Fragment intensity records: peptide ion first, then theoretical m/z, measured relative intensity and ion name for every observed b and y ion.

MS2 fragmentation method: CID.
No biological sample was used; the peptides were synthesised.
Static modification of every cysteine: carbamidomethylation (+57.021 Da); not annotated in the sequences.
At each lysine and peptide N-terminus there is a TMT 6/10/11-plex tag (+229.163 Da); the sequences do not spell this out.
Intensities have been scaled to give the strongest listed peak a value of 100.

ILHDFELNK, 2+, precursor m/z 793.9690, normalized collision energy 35
mz:343.254 y:41 label:b1
mz:366.726 y:1 label:y4 2+
mz:376.276 y:14 label:y1
mz:428.250 y:5 label:b5 2+
mz:456.338 y:41 label:b2
mz:490.319 y:21 label:y2
mz:566.303 y:8 label:y7 2+
mz:593.397 y:25 label:b3
mz:603.403 y:35 label:y3
mz:622.845 y:12 label:y8 2+
mz:708.424 y:100 label:b4
mz:732.445 y:16 label:y4
mz:855.493 y:10 label:b5
mz:879.514 y:93 label:y5
mz:984.535 y:26 label:b6
mz:994.541 y:47 label:y6
mz:1097.619 y:13 label:b7
mz:1131.600 y:61 label:y7
mz:1211.662 y:12 label:b8
mz:1244.684 y:54 label:y8

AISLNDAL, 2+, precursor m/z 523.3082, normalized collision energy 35
mz:203.139 y:17 label:y2
mz:414.291 y:100 label:b2
mz:501.323 y:50 label:b3
mz:614.407 y:67 label:b4
mz:632.325 y:17 label:y6
mz:728.450 y:33 label:b5
mz:843.477 y:100 label:b6
mz:914.514 y:67 label:b7

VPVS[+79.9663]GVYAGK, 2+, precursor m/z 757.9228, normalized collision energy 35
mz:329.239 y:100 label:b1
mz:376.276 y:71 label:y1
mz:412.247 y:17 label:y6 2+
mz:426.291 y:3 label:b2
mz:433.297 y:28 label:y2
mz:495.747 y:3 label:y7 2+
mz:504.334 y:18 label:y3
mz:525.360 y:17 label:b3
mz:545.281 y:34 label:y8 2+
mz:593.807 y:19 label:y9 2+
mz:667.398 y:43 label:y4
mz:692.358 y:5 label:b4
mz:749.380 y:63 label:b5
mz:766.466 y:9 label:y5
mz:823.488 y:86 label:y6
mz:848.448 y:11 label:b6
mz:990.486 y:11 label:y7
mz:1011.511 y:11 label:b7
mz:1082.548 y:4 label:b8
mz:1089.554 y:63 label:y8
mz:1139.570 y:14 label:b9
mz:1186.607 y:75 label:y9

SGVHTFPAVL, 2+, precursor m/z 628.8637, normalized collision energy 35
mz:231.170 y:4 label:y2
mz:356.203 y:6 label:b5 2+
mz:399.260 y:39 label:y4
mz:429.737 y:17 label:b6 2+
mz:473.292 y:4 label:b3
mz:478.264 y:5 label:b7 2+
mz:513.782 y:82 label:b8 2+
mz:546.329 y:9 label:y5
mz:563.316 y:100 label:b9 2+
mz:610.351 y:19 label:b4
mz:647.376 y:1 label:y6
mz:711.399 y:13 label:b5
mz:784.435 y:2 label:y7
mz:858.467 y:83 label:b6
mz:1026.557 y:2 label:b8

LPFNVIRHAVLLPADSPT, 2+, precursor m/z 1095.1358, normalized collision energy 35
mz:343.254 y:6 label:b1
mz:560.803 y:2 label:y11 2+
mz:587.375 y:21 label:b3
mz:639.388 y:3 label:b9 2+
mz:688.922 y:10 label:b10 2+
mz:700.351 y:6 label:y7
mz:701.418 y:5 label:b4
mz:745.464 y:22 label:b11 2+
mz:800.487 y:14 label:b5
mz:801.952 y:19 label:y15 2+
mz:802.006 y:18 label:b12 2+
mz:813.435 y:1 label:y8
mz:850.532 y:4 label:b13 2+
mz:875.486 y:4 label:y16 2+
mz:886.051 y:8 label:b14 2+
mz:912.504 y:8 label:y9
mz:913.571 y:5 label:b6
mz:924.012 y:5 label:y17 2+
mz:943.564 y:100 label:b15 2+
mz:983.541 y:4 label:y10
mz:987.080 y:23 label:b16 2+
mz:1035.607 y:37 label:b17 2+
mz:1069.672 y:3 label:b7
mz:1120.600 y:1 label:y11
mz:1206.731 y:4 label:b8
mz:1276.701 y:3 label:y12
mz:1277.768 y:8 label:b9
mz:1376.836 y:7 label:b10
mz:1389.785 y:2 label:y13
mz:1488.853 y:2 label:y14
mz:1489.920 y:17 label:b11
mz:1603.005 y:26 label:b12
mz:1847.017 y:11 label:y17

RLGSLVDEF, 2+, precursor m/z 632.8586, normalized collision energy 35
mz:378.750 y:2 label:b5 2+
mz:386.271 y:1 label:b1
mz:428.284 y:5 label:b6 2+
mz:485.798 y:100 label:b7 2+
mz:550.319 y:28 label:b8 2+
mz:756.493 y:2 label:b5
mz:855.561 y:3 label:b6
mz:970.588 y:2 label:b7

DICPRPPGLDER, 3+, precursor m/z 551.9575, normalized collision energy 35
mz:175.119 y:4 label:y1
mz:304.162 y:39 label:y2
mz:345.197 y:3 label:b1
mz:392.203 y:1 label:y7 2+
mz:436.237 y:5 label:b5 2+
mz:458.281 y:1 label:b2
mz:618.312 y:5 label:b3
mz:655.338 y:7 label:y11 2+
mz:675.856 y:100 label:b10 2+
mz:740.377 y:9 label:b11 2+
mz:783.400 y:4 label:y7